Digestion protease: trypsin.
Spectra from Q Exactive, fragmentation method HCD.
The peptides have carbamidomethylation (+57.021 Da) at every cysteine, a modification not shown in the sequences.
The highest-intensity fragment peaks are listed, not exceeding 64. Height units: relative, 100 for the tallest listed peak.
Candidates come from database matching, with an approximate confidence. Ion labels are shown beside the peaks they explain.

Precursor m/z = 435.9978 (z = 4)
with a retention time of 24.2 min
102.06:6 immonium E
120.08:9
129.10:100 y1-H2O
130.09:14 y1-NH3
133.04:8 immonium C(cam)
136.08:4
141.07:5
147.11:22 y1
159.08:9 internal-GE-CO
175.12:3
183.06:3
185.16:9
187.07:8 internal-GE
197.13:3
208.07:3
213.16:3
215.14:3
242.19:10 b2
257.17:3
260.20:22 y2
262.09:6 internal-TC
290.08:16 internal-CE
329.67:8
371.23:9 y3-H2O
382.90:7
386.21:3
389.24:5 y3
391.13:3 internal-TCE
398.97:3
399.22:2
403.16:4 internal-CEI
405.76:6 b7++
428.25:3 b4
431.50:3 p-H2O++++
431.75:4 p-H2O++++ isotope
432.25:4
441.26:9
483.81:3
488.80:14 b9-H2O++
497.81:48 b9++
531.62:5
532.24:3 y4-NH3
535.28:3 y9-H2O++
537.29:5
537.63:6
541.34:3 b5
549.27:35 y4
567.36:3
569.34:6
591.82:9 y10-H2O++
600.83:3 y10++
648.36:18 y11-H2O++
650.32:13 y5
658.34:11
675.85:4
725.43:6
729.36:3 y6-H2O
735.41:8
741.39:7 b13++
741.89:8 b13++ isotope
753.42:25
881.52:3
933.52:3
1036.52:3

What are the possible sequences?
LKGELLRPSPTCEIK (prob. 99%)

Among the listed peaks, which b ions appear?
b2, b4, b5, b7, b9 and b13.

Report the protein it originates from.
Titin (TTN, Q8WZ42), residues 12358 to 12372.

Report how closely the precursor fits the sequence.
By calculation the m/z is 435.9974, which means an error of +1.0 ppm.